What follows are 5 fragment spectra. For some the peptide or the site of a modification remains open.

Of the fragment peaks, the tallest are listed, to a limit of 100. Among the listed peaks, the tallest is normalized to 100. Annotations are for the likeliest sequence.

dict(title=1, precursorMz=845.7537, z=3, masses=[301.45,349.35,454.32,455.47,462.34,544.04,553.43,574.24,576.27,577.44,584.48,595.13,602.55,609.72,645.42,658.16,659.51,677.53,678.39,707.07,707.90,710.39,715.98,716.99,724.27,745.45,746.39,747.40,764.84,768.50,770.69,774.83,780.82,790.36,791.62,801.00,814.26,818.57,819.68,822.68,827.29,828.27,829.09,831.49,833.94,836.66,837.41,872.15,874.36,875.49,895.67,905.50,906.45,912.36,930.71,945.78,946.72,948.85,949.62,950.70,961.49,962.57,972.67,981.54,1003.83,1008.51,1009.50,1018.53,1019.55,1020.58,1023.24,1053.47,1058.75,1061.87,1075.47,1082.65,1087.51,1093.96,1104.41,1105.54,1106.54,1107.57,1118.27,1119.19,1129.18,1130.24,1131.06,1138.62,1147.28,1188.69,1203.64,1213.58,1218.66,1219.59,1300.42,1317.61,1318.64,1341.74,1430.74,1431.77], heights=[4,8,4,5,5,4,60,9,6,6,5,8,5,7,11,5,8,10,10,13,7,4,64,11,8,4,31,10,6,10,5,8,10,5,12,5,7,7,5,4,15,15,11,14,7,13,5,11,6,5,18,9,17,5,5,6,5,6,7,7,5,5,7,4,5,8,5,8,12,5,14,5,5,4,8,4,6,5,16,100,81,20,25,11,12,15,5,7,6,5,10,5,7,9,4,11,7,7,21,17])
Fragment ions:
  574.24 y6
  645.42 y7 +A
  1008.51 y10 +YVT
  1105.54 y11 +P
  553.43 y11^2
  1218.66 y12 +L
  780.82 y15^2 +EVN
  831.49 y16^2 +T
  874.36 b8
  1104.41 b10 +TE
  1203.64 b11 +V
  1317.61 b12 +N
  659.51 b12^2
  1430.74 b13 +L
  715.98 b13^2
  981.54 b18^2
  1118.27 b21^2 +DAS
  707.07 b13-H2O^2
  746.39 y8 or b7
  895.67 y17^2 or b16^2
  1009.50 y10 13C
  1106.54 y11 13C
  1318.64 b12 13C
Top candidate: IELSSSEQTEVNLPYVTADASGPK
ID confidence: confident, 99%
Alternative assignments: nothing close
Mods: none; Precursor error: +0.2 ppm; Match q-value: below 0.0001; Precursor neutral mass: 2534.239 Da

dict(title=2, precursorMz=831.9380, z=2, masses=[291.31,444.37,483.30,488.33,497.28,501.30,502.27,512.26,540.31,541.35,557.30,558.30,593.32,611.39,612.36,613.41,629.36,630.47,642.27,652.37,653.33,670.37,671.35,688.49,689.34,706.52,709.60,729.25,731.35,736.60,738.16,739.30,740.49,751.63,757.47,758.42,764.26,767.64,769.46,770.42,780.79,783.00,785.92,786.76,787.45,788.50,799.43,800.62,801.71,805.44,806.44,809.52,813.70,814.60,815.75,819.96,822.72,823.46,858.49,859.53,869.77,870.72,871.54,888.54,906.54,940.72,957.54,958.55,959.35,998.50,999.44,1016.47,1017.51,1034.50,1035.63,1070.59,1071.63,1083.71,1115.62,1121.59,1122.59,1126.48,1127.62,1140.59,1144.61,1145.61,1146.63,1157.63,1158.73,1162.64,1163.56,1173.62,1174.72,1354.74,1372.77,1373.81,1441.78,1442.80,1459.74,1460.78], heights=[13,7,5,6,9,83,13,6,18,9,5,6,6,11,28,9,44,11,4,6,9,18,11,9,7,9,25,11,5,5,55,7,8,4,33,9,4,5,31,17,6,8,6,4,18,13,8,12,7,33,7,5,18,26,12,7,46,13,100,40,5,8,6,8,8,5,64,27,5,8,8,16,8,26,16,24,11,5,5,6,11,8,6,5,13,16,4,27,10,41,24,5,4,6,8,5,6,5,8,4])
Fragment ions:
  291.31 y3 +SGK
  501.30 y5 +PL
  629.36 y6 +Q
  757.47 y7 +Q
  858.49 y8 +T
  957.54 y9 +V
  1070.59 y10 +L
  1157.63 y11 +S
  709.60 y13^2 +PY
  738.16 y14^2 +G
  593.32 b6
  805.44 b8 +LV
  906.54 b9 +T
  1034.50 b10 +Q
  1162.64 b11 +Q
  1372.77 b13 +PL
  1459.74 b14 +S
  483.30 y5-H2O
  611.39 y6-H2O
  612.36 y6-NH3
  740.49 y7-NH3
  1140.59 y11-NH3
  488.33 b5-H2O
  787.45 b8-H2O
  888.54 b9-H2O
  1016.47 b10-H2O
  1144.61 b11-H2O
  1145.61 b11-NH3
  1354.74 b13-H2O
  1441.78 b14-H2O
  822.72 prec-H2O^2
  502.27 y5 13C
  613.41 y6-NH3 13C
  630.47 y6 13C
  758.42 y7 13C
  806.44 b8 13C
  859.53 y8 13C
  958.55 y9 13C
  1035.63 b10 13C
  1071.63 y10 13C
  1146.63 b11-NH3 13C
  1158.73 y11 13C
  1163.56 b11 13C
  1373.81 b13 13C
  1460.78 b14 13C
Top candidate: STGPYSLVTQQPLSGK
ID confidence: confident, 99%
Alternative assignments: nothing close
Mods: none; Precursor error: -0.6 ppm; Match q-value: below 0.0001; Precursor neutral mass: 1661.861 Da

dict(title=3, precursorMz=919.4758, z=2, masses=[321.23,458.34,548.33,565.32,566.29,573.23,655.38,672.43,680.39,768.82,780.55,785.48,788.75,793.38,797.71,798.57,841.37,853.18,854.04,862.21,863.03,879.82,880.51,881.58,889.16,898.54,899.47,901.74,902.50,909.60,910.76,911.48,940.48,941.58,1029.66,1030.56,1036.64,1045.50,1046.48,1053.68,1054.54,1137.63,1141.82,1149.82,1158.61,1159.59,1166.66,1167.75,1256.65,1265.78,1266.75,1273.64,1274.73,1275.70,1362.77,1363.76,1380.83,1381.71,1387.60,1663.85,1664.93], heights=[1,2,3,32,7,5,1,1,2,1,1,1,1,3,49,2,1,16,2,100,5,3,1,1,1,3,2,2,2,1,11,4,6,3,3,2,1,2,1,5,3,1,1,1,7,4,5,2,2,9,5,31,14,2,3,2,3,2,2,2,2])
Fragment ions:
  565.32 y4
  680.39 y5 +D
  793.38 y6 +I
  940.48 y7 +F
  1053.68 y8 +L
  1166.66 y9 +L
  1265.78 y10 +V
  1380.83 y11 +D
  797.71 y13^2 +GR
  862.21 y14^2 +E
  458.34 b4
  573.23 b5 +D
  898.54 b8 +VLL
  1045.50 b9 +F
  1158.61 b10 +I
  1273.64 b11 +D
  1663.85 b14 +NIY
  548.33 y4-NH3
  1362.77 y11-H2O
  853.18 y14-H2O^2
  880.51 b8-H2O
  1256.65 b11-NH3
  910.76 prec-H2O^2
  566.29 y4 13C
  899.47 b8 13C
  941.58 y7 13C
  1046.48 b9 13C
  1054.54 y8 13C
  1159.59 b10 13C
  1167.75 y9 13C
  1266.75 y10 13C
  1274.73 b11 13C
  1381.71 y11 13C
  1664.93 b14 13C
Top candidate: DEGRDVLLFIDNIYR
ID confidence: confident, 99%
Alternative assignments: nothing close
Mods: none; Precursor error: +0.0 ppm; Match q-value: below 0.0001; Precursor neutral mass: 1836.937 Da

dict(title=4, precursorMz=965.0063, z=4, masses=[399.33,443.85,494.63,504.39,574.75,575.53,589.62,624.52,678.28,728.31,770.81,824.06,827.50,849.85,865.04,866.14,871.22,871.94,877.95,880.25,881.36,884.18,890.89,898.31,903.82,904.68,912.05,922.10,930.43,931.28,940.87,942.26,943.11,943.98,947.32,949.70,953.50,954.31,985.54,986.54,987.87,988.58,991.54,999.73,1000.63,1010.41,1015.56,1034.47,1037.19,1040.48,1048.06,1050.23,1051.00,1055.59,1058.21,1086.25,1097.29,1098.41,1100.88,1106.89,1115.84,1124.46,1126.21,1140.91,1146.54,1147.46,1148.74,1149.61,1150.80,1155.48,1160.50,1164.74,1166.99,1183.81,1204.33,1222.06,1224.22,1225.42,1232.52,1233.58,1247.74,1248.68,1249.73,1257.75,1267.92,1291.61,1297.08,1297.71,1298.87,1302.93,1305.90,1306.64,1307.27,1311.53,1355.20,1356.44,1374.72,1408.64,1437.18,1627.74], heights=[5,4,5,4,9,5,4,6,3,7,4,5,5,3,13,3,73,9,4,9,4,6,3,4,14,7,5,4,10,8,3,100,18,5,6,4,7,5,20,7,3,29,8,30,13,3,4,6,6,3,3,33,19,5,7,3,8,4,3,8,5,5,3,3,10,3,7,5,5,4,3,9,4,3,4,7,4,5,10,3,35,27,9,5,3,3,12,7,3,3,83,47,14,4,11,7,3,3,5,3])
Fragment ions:
  942.26 y18^2
  999.73 y19^2 +D
  1050.23 y20^2 +T
  1305.90 y25^2
  1355.20 y26^2 +V
  903.82 y26^3
  991.54 y28^3 +VY
  985.54 b10
  1148.74 b11 +Y
  574.75 b11^2
  1247.74 b12 +V
  880.25 b17^2
  930.43 b18^2 +T
  871.22 y25^3 or b17-H2O^2
  1297.08 y25-H2O^2 or y25-NH3^2
  986.54 b10 13C
  1149.61 b11 13C
  1248.68 b12 13C
Top candidate: KGSITSIQAVYVPADDLTDPSPATTFAHLDATVVLSR
ID confidence: probable, 90%
Alternative assignments: nothing close
Mods: none; Precursor error: +1.7 ppm; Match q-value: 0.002; Precursor neutral mass: 3855.996 Da

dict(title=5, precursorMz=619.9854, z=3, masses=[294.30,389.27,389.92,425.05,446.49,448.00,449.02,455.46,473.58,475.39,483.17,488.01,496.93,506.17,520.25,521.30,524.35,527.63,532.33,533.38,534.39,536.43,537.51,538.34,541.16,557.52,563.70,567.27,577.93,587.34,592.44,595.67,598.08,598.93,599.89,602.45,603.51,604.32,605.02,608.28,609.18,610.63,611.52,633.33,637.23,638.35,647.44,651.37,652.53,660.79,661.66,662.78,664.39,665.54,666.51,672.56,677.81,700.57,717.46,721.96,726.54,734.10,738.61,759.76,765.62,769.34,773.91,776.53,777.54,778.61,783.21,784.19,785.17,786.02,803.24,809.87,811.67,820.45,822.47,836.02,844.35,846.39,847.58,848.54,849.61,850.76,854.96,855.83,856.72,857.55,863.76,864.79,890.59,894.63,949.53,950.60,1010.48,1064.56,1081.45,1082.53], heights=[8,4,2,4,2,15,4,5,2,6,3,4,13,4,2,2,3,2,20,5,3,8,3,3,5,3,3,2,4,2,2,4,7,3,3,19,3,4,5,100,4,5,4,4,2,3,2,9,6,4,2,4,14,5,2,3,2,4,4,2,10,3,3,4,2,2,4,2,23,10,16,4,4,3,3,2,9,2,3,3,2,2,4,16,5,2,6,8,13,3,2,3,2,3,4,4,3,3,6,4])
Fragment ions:
  294.30 y2 +FK
  536.43 y4 +EL
  664.39 y5 +Q
  777.54 y6 +I
  848.54 y7 +A
  949.53 y8 +T
  651.37 b6
  822.47 b8 +GN
  1010.48 b10 +ST
  1081.45 b11 +A
  726.54 b14^2 +IQE
  783.21 b15^2 +L
  856.72 b16^2 +F
  811.67 y15-H2O^2
  496.93 b10-H2O^2
  532.33 b11-H2O^2
  537.51 y4 13C
  665.54 y5 13C
  778.61 y6 13C
  849.61 y7 13C
  1082.53 b11 13C
Top candidate: MSATFIGNSTAIQELFK
ID confidence: possible, 60%
Alternative assignments: M(+15.99)AATFIGNSTAIQELFK - unlikely, 20%; MASTFIGNSTAIQELFK - unlikely, 5%
The fragments do not clearly separate these candidates.
Precursor neutral mass: 1856.934 Da

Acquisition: The peptides result from digestion with trypsin. MS2 resolution: low (0.5 m/z tolerance).